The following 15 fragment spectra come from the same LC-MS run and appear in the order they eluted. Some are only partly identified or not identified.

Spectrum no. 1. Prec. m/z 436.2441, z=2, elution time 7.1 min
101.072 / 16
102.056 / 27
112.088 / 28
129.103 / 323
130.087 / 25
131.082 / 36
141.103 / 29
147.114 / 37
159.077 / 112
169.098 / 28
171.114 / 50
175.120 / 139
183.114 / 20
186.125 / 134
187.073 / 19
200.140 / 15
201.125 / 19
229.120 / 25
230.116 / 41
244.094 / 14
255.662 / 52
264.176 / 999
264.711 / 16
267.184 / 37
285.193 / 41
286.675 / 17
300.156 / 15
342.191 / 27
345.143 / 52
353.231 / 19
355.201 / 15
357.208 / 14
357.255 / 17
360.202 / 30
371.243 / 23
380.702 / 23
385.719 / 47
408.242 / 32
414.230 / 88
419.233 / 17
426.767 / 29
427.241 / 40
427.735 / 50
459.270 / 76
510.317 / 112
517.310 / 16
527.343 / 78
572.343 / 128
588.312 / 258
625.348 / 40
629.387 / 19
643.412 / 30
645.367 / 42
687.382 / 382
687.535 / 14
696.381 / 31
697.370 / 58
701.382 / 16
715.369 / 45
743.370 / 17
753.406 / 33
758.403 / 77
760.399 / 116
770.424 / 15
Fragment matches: 175.120 -> y1 +R, 360.202 -> y3 +QG, 459.270 -> y4 +V, 171.114 -> b2 +VA, 697.370 -> b8, 342.191 -> y3-H2O, 200.140 -> a3, 427.241 -> precursor-H2O(2+), 427.735 -> precursor-NH3(2+), 101.072 -> immonium Q, 112.088 -> immonium R-NH3
Call: VAGNAVQGR (prob. 40%); alternatively LGEFHLR (prob. 15%)

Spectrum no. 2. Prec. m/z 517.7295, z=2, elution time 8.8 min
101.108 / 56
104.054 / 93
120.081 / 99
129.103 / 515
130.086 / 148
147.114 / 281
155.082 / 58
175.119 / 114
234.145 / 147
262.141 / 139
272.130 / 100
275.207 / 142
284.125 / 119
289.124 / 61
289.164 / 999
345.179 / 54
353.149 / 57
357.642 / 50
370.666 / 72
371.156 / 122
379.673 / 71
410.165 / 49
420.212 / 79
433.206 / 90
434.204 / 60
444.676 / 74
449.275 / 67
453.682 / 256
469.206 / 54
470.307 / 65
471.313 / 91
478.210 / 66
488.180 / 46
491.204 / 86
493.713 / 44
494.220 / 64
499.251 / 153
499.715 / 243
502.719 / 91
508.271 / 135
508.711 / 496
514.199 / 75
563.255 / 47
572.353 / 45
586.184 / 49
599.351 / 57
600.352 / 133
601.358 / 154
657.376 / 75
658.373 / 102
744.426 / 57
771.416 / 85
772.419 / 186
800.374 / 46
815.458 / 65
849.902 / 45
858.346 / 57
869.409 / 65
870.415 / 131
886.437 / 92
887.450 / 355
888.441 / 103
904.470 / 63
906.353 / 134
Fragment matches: no ion series assigned
Call: unidentified

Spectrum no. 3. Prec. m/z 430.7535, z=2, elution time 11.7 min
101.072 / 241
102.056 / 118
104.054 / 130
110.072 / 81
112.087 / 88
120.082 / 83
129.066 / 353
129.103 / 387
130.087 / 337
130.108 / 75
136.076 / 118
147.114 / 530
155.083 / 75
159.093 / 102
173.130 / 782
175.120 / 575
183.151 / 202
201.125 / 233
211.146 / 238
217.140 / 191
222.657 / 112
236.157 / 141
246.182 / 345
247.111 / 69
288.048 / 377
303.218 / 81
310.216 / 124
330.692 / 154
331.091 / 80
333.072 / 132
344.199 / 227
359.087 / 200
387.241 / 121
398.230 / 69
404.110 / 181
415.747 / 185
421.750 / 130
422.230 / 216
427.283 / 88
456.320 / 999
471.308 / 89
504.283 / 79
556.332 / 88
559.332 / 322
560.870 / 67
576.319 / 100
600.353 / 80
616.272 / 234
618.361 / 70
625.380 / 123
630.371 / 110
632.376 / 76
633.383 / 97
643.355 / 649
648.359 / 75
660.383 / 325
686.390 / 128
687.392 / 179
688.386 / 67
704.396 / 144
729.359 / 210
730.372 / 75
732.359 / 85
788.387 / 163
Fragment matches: no ion series assigned
Call: no reliable match

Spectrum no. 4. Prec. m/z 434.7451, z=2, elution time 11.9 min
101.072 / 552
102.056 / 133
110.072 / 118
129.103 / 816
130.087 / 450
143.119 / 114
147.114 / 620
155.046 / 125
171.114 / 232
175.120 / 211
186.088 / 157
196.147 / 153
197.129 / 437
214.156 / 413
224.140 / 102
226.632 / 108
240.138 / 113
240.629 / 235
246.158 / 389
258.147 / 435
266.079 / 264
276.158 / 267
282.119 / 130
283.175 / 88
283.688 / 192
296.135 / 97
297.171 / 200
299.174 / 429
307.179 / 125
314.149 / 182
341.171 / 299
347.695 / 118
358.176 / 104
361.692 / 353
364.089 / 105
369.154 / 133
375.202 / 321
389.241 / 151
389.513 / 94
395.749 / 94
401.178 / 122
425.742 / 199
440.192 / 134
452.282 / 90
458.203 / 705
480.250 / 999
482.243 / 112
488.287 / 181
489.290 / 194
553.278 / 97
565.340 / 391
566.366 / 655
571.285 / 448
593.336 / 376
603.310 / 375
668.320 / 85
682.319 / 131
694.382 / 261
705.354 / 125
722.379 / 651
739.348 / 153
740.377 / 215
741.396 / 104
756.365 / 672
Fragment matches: no ion series assigned
Call: unidentified

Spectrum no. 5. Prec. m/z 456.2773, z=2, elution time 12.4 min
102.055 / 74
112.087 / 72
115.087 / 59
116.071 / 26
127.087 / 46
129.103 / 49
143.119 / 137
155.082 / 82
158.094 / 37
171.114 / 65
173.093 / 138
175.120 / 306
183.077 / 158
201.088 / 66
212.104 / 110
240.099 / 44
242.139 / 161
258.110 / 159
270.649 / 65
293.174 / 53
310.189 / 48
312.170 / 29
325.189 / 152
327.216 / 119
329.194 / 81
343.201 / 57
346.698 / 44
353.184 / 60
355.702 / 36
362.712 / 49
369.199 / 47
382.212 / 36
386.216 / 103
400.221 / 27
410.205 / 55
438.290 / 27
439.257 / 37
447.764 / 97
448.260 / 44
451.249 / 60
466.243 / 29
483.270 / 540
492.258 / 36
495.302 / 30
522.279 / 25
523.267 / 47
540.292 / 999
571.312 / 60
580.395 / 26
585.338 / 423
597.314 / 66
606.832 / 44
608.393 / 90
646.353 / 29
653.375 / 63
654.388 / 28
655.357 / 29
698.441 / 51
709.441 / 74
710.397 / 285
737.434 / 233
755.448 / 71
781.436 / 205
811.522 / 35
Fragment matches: 175.120 -> y1 +R, 585.338 -> y5, 293.174 -> y5(2+), 171.114 -> b2 +LG, 327.216 -> b3 +R, 495.302 -> b5 +PA, 608.393 -> b6 +L, 737.434 -> b7 +E, 158.094 -> y1-NH3, 400.221 -> y3-NH3, 362.712 -> y6-NH3(2+), 781.436 -> y7-NH3, 310.189 -> b3-NH3, 143.119 -> a2, 580.395 -> a6, 709.441 -> a7, 447.764 -> precursor-NH3(2+), 102.055 -> immonium E, 112.087 -> immonium R-NH3
Call: LGRPALER (prob. 55%)
Looks chimeric with: EAGLGPGPGR, charge 2, m/z 455.74; its peaks: 201.088 -> b2, 258.110 -> b3, 329.194 -> y3, 386.216 -> y4, 483.270 -> y5, 540.292 -> y6, 653.375 -> y7, 710.397 -> y8

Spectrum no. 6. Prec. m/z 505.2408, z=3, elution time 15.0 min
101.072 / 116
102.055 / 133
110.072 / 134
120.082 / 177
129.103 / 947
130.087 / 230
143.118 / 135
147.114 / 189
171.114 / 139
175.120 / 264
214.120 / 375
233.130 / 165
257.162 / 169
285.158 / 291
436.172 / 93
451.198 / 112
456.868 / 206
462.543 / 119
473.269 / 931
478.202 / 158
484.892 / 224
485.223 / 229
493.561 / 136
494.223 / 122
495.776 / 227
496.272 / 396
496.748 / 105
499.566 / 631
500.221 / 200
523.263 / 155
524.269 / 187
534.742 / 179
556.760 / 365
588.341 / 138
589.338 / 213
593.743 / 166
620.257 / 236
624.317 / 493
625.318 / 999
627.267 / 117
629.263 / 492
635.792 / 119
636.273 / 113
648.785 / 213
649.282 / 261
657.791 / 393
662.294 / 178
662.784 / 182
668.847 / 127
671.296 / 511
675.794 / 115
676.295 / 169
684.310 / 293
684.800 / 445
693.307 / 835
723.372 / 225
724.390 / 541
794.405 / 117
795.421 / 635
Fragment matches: no ion series assigned
Call: no confident match

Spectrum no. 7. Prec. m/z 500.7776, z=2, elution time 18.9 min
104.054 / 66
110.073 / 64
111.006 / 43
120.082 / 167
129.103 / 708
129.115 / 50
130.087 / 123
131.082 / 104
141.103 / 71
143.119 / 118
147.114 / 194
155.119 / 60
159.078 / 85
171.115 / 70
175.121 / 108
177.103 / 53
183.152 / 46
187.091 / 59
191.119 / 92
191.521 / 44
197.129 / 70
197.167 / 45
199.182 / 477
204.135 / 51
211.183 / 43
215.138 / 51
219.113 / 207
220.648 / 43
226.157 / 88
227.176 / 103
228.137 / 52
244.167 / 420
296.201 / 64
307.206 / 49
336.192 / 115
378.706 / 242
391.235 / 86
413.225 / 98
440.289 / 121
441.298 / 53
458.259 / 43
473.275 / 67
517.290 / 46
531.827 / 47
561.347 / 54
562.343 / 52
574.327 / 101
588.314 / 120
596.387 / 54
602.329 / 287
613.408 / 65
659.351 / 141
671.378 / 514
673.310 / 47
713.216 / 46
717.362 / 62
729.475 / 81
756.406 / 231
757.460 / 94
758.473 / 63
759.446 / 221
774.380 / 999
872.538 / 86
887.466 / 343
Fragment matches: 175.121 -> y1 +R, 602.329 -> y5, 717.362 -> y6 +D, 774.380 -> y7 +G, 887.466 -> y8 +L, 227.176 -> b2 +IL, 199.182 -> a2, 129.115 -> immonium R
Call: ILGDGQLER (prob. 85%)
Elemental formula: C42H73N13O15
Error: +5.7 ppm

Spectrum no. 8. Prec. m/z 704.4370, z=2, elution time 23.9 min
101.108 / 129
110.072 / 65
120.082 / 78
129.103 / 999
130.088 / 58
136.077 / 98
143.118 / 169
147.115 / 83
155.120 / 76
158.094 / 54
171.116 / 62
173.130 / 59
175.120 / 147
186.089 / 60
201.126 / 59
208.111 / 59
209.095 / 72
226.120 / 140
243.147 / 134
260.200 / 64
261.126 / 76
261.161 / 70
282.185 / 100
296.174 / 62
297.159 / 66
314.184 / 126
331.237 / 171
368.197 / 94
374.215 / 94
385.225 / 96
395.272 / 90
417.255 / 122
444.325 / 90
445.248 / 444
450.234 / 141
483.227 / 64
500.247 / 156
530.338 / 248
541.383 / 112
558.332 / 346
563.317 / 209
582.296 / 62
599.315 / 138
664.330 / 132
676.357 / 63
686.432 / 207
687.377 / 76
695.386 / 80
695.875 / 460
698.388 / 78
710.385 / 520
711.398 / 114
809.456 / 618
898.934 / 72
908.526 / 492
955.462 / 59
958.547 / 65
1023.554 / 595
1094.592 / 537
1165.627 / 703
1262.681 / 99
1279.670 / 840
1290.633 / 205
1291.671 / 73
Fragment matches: no ion series assigned
Call: no reliable match
A peptide near this m/z would explain some peaks: KNAADVVFLSTSR, charge 2, m/z 704.39; its peaks: 175.120 -> y1, 243.147 -> b2, 314.184 -> b3, 450.234 -> y4, 500.247 -> b5, 563.317 -> y5, 599.315 -> b6, 698.388 -> b7, 710.385 -> y6, 809.456 -> y7, 908.526 -> y8, 1165.627 -> y11, 1279.670 -> y12

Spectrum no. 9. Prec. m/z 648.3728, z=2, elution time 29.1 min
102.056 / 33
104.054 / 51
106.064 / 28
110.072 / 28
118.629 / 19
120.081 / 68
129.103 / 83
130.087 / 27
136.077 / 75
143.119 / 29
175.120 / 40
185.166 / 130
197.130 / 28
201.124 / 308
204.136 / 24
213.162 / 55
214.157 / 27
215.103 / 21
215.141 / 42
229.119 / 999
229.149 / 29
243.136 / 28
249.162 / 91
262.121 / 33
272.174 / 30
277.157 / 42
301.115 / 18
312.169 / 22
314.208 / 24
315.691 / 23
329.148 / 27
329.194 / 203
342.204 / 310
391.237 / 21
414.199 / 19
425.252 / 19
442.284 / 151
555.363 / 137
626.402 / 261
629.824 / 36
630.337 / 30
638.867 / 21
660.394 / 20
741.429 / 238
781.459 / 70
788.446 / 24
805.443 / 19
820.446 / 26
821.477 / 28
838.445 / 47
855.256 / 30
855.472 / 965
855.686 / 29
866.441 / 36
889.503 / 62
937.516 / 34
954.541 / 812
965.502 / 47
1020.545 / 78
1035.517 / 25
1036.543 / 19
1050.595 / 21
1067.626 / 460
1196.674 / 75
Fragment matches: no ion series assigned
Call: no reliable match

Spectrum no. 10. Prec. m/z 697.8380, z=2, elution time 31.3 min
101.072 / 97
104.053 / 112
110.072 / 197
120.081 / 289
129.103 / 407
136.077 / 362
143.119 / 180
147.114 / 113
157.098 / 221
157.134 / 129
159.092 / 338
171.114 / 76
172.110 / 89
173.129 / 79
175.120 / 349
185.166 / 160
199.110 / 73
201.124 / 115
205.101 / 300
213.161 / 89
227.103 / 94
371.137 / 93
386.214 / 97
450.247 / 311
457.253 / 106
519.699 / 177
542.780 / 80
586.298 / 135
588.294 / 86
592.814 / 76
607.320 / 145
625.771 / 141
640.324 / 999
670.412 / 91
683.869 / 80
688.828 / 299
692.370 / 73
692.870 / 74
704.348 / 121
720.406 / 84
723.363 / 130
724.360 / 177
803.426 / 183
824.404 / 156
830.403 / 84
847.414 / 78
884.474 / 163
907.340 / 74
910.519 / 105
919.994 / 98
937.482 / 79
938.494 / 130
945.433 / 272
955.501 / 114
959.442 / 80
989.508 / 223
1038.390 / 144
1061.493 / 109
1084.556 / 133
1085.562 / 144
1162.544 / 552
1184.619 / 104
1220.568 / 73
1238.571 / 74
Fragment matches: 175.120 -> y1 +R, 450.247 -> y3 +QF, 640.324 -> y9(2+), 830.403 -> b6, 945.433 -> b7 +D, 1220.568 -> b9 +QF, 704.348 -> y5-NH3, 803.426 -> y6-NH3, 989.508 -> y7-NH3, 588.294 -> y8-NH3(2+), 371.137 -> b3-H2O, 688.828 -> precursor-H2O(2+), 101.072 -> immonium Q, 120.081 -> immonium F, 159.092 -> immonium W
Call: DSWWVRDQFR (prob. 55%)
Looks chimeric with: QAVQKGEPEDGYVSIVFLTHEAPNR, charge 4, m/z 696.86; its peaks: 457.253 -> y4, 586.298 -> y5, 723.363 -> y6, 824.404 -> y7, 1084.556 -> y9

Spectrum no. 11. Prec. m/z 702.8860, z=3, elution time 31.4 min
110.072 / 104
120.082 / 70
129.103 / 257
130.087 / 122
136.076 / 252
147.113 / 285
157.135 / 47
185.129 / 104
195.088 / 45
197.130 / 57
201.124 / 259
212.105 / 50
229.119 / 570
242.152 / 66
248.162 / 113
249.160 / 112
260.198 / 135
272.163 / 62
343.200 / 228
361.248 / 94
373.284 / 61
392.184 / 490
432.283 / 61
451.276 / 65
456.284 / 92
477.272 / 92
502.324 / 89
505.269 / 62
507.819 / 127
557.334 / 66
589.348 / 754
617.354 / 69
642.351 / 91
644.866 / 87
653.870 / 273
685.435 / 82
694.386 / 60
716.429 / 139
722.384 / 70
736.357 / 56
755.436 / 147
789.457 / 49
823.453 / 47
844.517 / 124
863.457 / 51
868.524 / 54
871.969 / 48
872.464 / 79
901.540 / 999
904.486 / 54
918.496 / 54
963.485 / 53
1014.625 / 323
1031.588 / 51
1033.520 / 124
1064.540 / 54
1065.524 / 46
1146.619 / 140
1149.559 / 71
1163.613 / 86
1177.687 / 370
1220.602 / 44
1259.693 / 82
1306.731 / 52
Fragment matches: no ion series assigned
Call: unknown

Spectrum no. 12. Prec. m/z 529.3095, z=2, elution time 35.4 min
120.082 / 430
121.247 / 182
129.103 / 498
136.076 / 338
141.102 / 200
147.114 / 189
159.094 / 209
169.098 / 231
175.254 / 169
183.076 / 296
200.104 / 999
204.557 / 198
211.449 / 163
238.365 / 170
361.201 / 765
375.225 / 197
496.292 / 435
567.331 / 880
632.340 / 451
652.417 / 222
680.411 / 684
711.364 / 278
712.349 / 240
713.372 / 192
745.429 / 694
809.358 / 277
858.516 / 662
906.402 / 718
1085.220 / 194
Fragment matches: 147.114 -> y1 +K, 375.225 -> y3 +ID, 632.340 -> y5 +AW, 745.429 -> y6 +L, 858.516 -> y7 +L, 200.104 -> b2 +AQ, 129.103 -> y1-H2O, 183.076 -> b2-NH3, 159.094 -> immonium W
Call: AQLLAWIDK (prob. 95%)
Elemental formula: C50H80N12O13
Error: +7.2 ppm
Looks chimeric with: RLPEALPAMMDWR, charge 3, m/z 529.28; its peaks: 361.201 -> y2, 496.292 -> b4, 567.331 -> b5, 680.411 -> b6, 906.402 -> y7

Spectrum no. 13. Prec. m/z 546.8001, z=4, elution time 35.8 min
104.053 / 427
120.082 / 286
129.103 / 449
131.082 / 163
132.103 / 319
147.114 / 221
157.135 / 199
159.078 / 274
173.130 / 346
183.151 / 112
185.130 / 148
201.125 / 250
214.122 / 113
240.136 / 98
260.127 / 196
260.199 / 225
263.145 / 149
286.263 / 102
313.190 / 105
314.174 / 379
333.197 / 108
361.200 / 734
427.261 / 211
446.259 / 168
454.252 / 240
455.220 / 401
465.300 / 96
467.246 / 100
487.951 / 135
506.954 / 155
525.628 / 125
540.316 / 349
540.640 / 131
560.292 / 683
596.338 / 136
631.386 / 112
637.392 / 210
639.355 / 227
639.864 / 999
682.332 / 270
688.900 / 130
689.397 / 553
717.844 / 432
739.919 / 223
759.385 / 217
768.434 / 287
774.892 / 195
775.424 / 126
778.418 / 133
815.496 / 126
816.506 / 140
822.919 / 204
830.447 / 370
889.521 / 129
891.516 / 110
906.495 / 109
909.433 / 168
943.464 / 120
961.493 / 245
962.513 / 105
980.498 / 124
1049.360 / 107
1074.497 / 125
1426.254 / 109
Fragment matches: 361.200 -> y2 +WR, 454.252 -> y6(2+), 560.292 -> y8(2+) +PD, 682.332 -> y10(2+) +ED, 455.220 -> y10(3+), 717.844 -> y11(2+) +A, 822.919 -> y13(2+) +PL, 185.130 -> b2 +LA, 314.174 -> b3 +E, 427.261 -> b4 +L, 637.392 -> b6 +LP, 157.135 -> a2, 759.385 -> int(PDFRKD), 120.082 -> immonium F
Call: LAELLPLAEDPDFRKDWR (prob. 90%)
Elemental formula: C100H154N26O29
Error: +15.4 ppm

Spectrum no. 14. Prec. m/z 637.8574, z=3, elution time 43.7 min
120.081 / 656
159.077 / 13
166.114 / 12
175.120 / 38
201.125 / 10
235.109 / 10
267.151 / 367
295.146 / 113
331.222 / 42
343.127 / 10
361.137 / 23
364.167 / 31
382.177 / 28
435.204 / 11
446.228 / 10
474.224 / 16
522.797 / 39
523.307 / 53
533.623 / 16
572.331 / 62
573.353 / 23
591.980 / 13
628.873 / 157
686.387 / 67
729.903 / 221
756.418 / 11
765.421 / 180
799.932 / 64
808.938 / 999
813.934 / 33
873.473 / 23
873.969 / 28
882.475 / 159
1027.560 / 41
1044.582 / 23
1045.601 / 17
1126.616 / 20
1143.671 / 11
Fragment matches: no ion series assigned
Call: no confident match

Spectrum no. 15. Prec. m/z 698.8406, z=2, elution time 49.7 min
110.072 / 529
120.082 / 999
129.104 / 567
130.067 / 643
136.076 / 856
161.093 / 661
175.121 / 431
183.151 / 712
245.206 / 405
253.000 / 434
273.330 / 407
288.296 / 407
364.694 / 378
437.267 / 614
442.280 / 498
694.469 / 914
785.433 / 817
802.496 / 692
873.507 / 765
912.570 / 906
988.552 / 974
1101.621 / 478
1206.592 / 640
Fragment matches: no ion series assigned
Call: unknown

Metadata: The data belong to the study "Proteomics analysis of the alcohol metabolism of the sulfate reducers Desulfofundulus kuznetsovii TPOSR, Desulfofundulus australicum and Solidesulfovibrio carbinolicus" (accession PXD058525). Recorded for this sample: material: cells; genotype: wild type; treatment: electron donor: methanol; dose: 20 mM; medium: sulfate basal medium with cobalt and vitamin B12; time: mid-exponential phase. The protein sample was treated with trypsin for digestion. Instrument: Orbitrap Exploris 480 (fragmentation by HCD).